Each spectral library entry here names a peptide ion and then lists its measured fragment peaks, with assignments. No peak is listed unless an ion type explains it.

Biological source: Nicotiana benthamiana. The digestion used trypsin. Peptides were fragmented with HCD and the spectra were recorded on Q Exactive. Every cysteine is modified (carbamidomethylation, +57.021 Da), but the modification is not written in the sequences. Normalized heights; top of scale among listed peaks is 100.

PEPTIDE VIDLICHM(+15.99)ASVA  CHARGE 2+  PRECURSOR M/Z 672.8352
- 171.113, 34 <y2-H2O>
- 185.165, 100 <a2>
- 189.124, 13 <y2>
- 213.159, 42 <b2>
- 328.186, 46 <b3>
- 413.276, 10 <a4>
- 441.269, 14 <b4>
- 791.327, 10 <y7>
- 1017.502, 8 <y9>
- 1068.509, 9 <y10-CH4SO>
- 1069.509, 14 <b9>
- 1132.513, 19 <y10>
- 1138.538, 13 <b10-H2O>
- 1156.542, 11 <b10>
Confidence: 0.99

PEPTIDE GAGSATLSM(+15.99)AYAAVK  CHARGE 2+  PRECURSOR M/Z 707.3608
- 158.092, 16 <a3>
- 186.087, 25 <b3>
- 246.181, 17 <y2>
- 255.108, 17 <b4-H2O>
- 273.116, 22 <b4>
- 317.219, 20 <y3>
- 326.146, 21 <b5-H2O>
- 388.255, 27 <y4>
- 551.322, 16 <y5>
- 622.359, 20 <y6>
- 769.393, 19 <y7>
- 792.424, 46 <y8-CH4SO>
- 856.421, 100 <y8>
- 905.509, 22 <y9-CH4SO>
- 969.506, 49 <y9>
- 1006.559, 39 <y10-CH4SO>
- 1070.555, 53 <y10>
- 1141.591, 27 <y11>
Confidence: 0.90

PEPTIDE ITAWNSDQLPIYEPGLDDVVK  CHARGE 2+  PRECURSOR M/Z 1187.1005
- 159.091, 9 <immonium W>
- 197.128, 4 <b2-H2O>
- 202.081, 4 <int(NS)>
- 268.166, 8 <b3-H2O>
- 301.130, 4 <int(WN)>
- 359.171, 2 <int(TAW)>
- 383.191, 3 <int(PGLD)>
- 444.263, 4 <a4>
- 445.164, 4 <int(NSDQ)>
- 460.276, 5 <y4>
- 472.251, 4 <b4>
- 498.218, 7 <int(PGLDD)>
- 575.300, 4 <y5>
- 586.302, 4 <b5>
- 788.364, 5 <b7>
- 824.448, 3 <y8-H2O>
- 842.461, 69 <y8>
- 898.399, 3 <b8-H2O>
- 899.405, 5 <b8-NH3>
- 916.411, 13 <b8>
- 953.491, 6 <y9-H2O>
- 971.506, 15 <y9>
- 1011.489, 6 <b9-H2O>
- 1012.477, 6 <b9-NH3>
- 1029.496, 15 <b9>
- 1134.572, 15 <y10>
- 1178.582, 4 <prec-NH3^2>
- 1247.630, 4 <y11>
- 1327.687, 5 <y12-NH3>
- 1344.703, 100 <y12>
- 1457.773, 11 <y13>
- 1700.866, 4 <y15>
- 1787.911, 5 <y16>
- 1901.949, 5 <y17>
Confidence: 0.99